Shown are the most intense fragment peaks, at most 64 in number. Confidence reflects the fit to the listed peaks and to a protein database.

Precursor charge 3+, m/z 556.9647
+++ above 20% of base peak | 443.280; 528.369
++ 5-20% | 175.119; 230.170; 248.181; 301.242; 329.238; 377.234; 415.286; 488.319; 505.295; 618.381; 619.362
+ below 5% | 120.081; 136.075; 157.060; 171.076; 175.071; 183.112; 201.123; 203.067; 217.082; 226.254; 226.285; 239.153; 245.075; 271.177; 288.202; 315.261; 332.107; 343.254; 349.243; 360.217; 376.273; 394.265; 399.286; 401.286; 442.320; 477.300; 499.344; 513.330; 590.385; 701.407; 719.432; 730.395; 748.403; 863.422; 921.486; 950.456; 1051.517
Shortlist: {"[+229.1629]-FQLTSDEMSLLR": 0.99}
Modifications: a TMT 6/10/11-plex tag on the N-terminus
Molecular formula: C70[13C]4H122N17[15N]O23S
Calculated mass: 1667.8755 Da
Mass error: -2.0 ppm
Share of listed intensity explained: 33%
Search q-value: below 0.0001
Protein match: Conserved oligomeric Golgi complex subunit 6 (COG6, Q9Y2V7)
Location: 160-171
Taxon: Homo sapiens
Stretches of unproven order: none
What each peak is:
ion	m/z
imm(F)	120.08
y1	175.12
tag ion	230.17
y2-NH3	271.18
y2	288.20
internal SDE	332.11
a1	349.24
b1	377.23
y3	401.29
a2	477.30
y4	488.32
b2	505.30
a3	590.39
b3	618.38
y5	619.36
b4-H2O	701.41
b4	719.43
y6-H2O	730.40
y6	748.40
y7	863.42
b6	921.49
y8	950.46
y9	1051.52

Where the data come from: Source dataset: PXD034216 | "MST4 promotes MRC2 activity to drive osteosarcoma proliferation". The sample was sourced from Homo sapiens. Recorded for this sample: strain: SaOS-2; material: osteosarcoma cells; tmt mix: MST4 overexpression and empty vector control, three replicates each. The digest was prepared with trypsin. The peptide ions were fragmented by HCD; the mass spectrometer was Orbitrap Fusion.